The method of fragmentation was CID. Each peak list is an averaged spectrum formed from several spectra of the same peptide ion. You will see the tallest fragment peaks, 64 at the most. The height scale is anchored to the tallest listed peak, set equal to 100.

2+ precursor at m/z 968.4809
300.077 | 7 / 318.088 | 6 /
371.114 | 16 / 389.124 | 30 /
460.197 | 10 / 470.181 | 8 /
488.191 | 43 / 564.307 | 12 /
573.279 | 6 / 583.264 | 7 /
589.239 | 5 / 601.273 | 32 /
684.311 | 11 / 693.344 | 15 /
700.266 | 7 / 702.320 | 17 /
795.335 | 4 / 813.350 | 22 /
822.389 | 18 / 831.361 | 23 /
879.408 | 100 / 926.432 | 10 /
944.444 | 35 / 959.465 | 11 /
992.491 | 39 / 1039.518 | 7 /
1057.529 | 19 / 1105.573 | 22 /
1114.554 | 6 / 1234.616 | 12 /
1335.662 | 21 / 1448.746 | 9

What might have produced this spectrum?
DDSAVLTELLGEEFLER, probability 99%

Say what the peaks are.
{"y4": 564.307, "y5": 693.344, "y6": 822.389, "y7": 879.408, "y8": 992.491, "y9": 1105.573, "y10": 1234.616, "y11": 1335.662, "y12": 1448.746, "b3": 318.088, "b4": 389.124, "b5": 488.191, "b6": 601.273, "b7": 702.320, "b8": 831.361, "b9": 944.444, "b10": 1057.529, "b11": 1114.554, "b3-H2O": 300.077, "b4-H2O": 371.114, "b5-H2O": 470.181, "b6-H2O": 583.264, "b7-H2O": 684.311, "b8-H2O": 813.350, "b9-H2O": 926.432, "b10-H2O": 1039.518, "a5": 460.197, "a6": 573.279, "prec-H2O^2": 959.465}

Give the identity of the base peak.
m/z 879.408 represents y7, namely the last 7 residues (GEEFLER), charge 1+.